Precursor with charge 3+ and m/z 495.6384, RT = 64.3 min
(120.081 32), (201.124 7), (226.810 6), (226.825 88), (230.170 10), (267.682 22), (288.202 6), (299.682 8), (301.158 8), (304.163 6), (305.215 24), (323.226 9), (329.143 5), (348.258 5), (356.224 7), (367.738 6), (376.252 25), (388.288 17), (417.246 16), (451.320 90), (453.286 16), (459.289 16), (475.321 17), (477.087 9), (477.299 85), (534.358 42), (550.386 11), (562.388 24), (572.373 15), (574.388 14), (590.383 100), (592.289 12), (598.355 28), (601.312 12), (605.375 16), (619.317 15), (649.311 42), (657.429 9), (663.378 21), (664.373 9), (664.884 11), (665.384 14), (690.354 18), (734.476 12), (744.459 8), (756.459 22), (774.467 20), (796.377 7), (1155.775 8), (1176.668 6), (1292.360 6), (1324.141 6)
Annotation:
y1 451.320
y2 598.355
y2^2 299.682
y3^2 356.224
b1 376.252
b2 477.299
b3 590.383
b5 774.467
y2-CH4SO 534.358
y2-CH4SO^2 267.682
y4-CH4SO 734.476
b2-H2O 459.289
b3-H2O 572.373
b5-H2O 756.459
a1 348.258
a3 562.388
int(SL) 201.124
cleaved tag 305.215
Best hit: [TMTpro]-ATLPSLM[Oxidation]K[TMTpro]
Probability correct: 99%
Runners-up: none
PTMs: a TMTpro tag on the N-terminus, oxidation on M7 and a TMTpro tag on K8
Elemental formula: C54[13C]14H119N11[15N]4O18S
Backbone bonds with an ion: 6 of 7
Protein: Thioesterase (Bd0556, Q6MQC0)
Position in protein: 121-128
Species: Bdellovibrio bacteriovorus
Neutral mass: 1483.893 Da

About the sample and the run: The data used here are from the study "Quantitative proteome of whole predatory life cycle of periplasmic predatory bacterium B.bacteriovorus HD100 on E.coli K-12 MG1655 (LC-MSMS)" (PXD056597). Organism: Bdellovibrio bacteriovorus HD100. Sample conditions: strain: HD100 and K-12 MG1655; material: cell pellet; genotype: wild type; medium: Ca/HEPES buffer. The proteins underwent trypsin digestion. Spectra from Orbitrap Fusion Lumos.